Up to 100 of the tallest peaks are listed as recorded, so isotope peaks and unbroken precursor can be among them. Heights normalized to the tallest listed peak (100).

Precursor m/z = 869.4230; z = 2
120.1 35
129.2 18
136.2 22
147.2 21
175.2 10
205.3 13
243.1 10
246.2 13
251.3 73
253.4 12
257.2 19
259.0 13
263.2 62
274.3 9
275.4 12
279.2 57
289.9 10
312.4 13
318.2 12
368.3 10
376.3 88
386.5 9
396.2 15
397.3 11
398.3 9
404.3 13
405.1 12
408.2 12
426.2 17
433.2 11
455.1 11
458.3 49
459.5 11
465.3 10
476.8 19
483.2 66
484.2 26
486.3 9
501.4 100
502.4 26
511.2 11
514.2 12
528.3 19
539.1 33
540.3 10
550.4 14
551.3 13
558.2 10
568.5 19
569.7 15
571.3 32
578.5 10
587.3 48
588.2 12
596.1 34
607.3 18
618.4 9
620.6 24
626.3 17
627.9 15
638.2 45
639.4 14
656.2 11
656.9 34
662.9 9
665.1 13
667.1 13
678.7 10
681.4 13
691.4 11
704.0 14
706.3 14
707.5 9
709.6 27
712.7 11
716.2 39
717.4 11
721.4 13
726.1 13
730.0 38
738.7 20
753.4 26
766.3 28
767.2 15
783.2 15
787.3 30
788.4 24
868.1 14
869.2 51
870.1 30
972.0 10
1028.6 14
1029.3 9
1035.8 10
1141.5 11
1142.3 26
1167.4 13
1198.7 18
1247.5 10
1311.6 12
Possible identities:
#1 DM(ox)LYQVLAAEEPSVR as its M+1 isotope (confidence 90%)
#2 DYFGLLFQDHPEQK as its M+1 isotope (confidence 5%)
Modified residues: oxidation on M2
Theoretical neutral mass: 1735.8451 Da
Matched intensity: 27%
Bond coverage: 11 of 14
Organism: Mus musculus
Peak assignments under the best match: y1 at 175.2, y2 at 274.3, y4 at 458.3, y5 at 587.3, y6 at 716.2, y7 at 787.3, y9^2+ at 486.3, y11 at 1198.7, y12^2+ at 681.4, b2 at 263.2, b3 at 376.3, b4 at 539.1, b5 at 667.1, b6 at 766.3, y2-NH3 at 257.2, a4 at 511.2, imm(Y) at 136.2, y4 M+1 at 459.5, b4 M+1 at 540.3, y5 M+1 at 588.2, y6 M+1 at 717.4, b6 M+1 at 767.2

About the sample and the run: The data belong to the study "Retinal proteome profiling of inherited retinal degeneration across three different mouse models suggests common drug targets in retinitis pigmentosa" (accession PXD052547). Sample organism: Mus musculus. Sample details: material: retina; genotype: RhoP23H/WT heterozygous; health: retinitis pigmentosa model (autosomal dominant). Digestion protease: trypsin. Recorded with HCD fragmentation (instrument: Orbitrap Fusion Lumos). Fragment tolerance: 0.5 m/z.